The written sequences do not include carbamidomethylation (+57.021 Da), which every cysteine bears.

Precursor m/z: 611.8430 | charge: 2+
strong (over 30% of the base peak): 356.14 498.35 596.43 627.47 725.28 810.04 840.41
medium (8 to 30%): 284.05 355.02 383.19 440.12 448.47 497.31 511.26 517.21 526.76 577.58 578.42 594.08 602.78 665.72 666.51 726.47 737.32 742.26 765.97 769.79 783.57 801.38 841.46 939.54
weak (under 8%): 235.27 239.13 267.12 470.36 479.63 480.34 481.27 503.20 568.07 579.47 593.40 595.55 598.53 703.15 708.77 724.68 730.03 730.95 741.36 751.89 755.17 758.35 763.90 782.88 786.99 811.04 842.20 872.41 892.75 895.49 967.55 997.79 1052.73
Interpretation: AVLVGGVEPPER (confidence 99%)
Modified residues: none | Neutral mass: 1221.671 Da | Residues the ladder does not order: A1-V2, P9-R12
Interpreted peaks:
y8 840.41
y4 498.35
b8 725.28
y5 627.47
b7 596.43
y7 783.57
precursor-H2O++ 602.78
y9 939.54
b4 383.19
y10++ 526.76
b3 284.05
b6 497.31
b5 440.12
y8 M+1 841.46
y9++ 470.36
y4-NH3 481.27
y10 1052.73

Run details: organism=Oryza sativa. Experimental condition: material: undifferentiated cultured cells; extract: tryptic digest. Cleavage enzyme: trypsin. The instrument in this experiment was LTQ Orbitrap. Expect fragment mass errors of up to 0.5 m/z.